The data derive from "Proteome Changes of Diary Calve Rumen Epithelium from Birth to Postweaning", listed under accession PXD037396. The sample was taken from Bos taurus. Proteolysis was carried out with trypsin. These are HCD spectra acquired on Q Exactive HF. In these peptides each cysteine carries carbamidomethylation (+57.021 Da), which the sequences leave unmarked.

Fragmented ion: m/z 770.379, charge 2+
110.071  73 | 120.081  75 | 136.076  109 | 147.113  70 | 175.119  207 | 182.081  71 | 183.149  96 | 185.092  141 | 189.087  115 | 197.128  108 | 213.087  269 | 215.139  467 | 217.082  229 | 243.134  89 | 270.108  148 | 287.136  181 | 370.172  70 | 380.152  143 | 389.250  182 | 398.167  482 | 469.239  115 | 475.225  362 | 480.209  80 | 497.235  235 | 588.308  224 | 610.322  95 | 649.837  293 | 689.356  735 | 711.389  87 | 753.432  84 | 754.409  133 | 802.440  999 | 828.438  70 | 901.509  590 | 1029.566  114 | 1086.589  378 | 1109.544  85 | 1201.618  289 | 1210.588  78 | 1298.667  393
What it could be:
#1 SELTDSASVLENFK: high, 90%
Modifications: none; Calculated monoisotopic mass: 1538.7464 Da; Share of listed intensity explained: 7%; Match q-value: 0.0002; Species: Bos taurus; Precursor neutral mass: 1538.743 Da; Residues the ladder does not order: S1-E2, D5-F13
Ion assignments: 120.081 [imm F]; 147.113 [y1+]; 189.087 [a2+]; 217.082 [b2+]; 1109.544 [y10+]; 1210.588 [y11+]